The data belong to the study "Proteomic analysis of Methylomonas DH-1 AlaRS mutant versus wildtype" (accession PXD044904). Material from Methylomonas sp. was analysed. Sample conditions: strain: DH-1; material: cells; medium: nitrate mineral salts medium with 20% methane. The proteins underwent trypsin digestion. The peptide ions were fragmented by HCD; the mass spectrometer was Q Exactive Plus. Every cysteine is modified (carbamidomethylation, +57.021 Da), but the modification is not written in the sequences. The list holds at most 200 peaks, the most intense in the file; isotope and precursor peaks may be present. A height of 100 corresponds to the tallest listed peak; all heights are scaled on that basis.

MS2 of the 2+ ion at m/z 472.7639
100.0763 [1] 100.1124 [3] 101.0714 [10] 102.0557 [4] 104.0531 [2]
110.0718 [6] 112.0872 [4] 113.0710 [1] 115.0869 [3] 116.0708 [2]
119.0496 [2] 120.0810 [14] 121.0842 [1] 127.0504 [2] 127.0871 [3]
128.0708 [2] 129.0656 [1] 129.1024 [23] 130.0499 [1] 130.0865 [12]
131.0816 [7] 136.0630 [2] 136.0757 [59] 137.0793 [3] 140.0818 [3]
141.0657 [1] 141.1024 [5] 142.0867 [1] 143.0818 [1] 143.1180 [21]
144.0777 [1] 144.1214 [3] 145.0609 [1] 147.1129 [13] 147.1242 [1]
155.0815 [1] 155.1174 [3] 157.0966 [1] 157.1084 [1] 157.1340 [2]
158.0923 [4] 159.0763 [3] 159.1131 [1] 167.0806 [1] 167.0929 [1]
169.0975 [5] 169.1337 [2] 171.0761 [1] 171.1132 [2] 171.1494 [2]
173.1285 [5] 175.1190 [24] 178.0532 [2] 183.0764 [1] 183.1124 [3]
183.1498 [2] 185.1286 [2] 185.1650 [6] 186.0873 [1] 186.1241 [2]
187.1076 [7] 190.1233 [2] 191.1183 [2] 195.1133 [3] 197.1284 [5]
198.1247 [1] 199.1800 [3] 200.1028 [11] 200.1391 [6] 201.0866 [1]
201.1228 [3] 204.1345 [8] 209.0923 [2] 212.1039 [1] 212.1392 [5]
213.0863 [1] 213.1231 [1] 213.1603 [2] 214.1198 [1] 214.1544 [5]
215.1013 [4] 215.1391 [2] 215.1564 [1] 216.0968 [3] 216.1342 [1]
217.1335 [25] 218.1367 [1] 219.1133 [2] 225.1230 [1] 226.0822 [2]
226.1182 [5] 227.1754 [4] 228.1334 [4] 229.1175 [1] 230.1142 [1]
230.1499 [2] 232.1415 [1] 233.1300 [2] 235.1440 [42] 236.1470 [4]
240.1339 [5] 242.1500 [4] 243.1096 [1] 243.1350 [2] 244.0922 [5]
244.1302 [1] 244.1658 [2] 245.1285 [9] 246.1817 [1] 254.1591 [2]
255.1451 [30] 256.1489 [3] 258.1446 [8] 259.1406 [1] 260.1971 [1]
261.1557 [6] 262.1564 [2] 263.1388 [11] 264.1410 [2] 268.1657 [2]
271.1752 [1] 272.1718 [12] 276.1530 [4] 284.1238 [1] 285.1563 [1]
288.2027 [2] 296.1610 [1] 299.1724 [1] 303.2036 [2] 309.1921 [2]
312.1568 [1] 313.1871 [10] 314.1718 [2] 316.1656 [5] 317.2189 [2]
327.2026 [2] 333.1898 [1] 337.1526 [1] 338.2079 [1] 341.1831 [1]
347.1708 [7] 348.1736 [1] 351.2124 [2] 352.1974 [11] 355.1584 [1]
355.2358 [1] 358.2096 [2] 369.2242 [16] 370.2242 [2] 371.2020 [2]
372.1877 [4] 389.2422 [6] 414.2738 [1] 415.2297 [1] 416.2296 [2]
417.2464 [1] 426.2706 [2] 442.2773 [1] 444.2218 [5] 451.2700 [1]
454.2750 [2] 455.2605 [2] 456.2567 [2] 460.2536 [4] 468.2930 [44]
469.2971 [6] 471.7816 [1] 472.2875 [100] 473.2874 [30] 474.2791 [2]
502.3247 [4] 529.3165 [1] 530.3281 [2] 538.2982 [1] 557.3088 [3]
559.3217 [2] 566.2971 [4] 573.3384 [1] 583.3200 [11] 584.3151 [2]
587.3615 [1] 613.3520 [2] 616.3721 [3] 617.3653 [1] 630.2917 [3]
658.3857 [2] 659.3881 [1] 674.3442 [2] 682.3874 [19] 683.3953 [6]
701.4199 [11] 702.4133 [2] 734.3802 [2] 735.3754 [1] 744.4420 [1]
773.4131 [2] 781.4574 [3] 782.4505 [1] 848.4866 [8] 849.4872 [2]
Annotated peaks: 175.1190 [y1 +R], 272.1718 [y2 +P], 369.2242 [y3 +P], 468.2930 [y4 +V], 583.3200 [y5 +D], 682.3874 [y6 +V], 781.4574 [y7 +V], 263.1388 [b2 +YV], 157.1084 [y1-18], 158.0923 [y1-17], 254.1591 [y2-18], 255.1451 [y2-17], 351.2124 [y3-18], 352.1974 [y3-17], 451.2700 [y4-17], 566.2971 [y5-17], 245.1285 [b2-18], 235.1440 [a2], 169.1337 [internal VP-28], 187.1076 [internal VD-28], 195.1133 [internal PP], 197.1284 [internal VP], 215.1013 [internal VD], 312.1568 [internal DVP], 314.1718 [internal VVD], 112.0872 [immonium R-17], 136.0757 [immonium Y], 137.0793 [immonium Y 13C], 236.1470 [a2 13C], 256.1489 [y2-17 13C], 264.1410 [b2 13C], 370.2242 [y3 13C], 469.2971 [y4 13C], 683.3953 [y6 13C]
Peptide candidates:
#1 YVVDVPPR (0.99)
PTMs: none
Mass error: +0.6 ppm
Share of listed intensity explained: 36%
Source protein: Uncharacterized protein (A1356_06790, A0AA91DEN9)
Residues: 54-61
Neutral mass: 943.513 Da
Residues the ladder does not order: none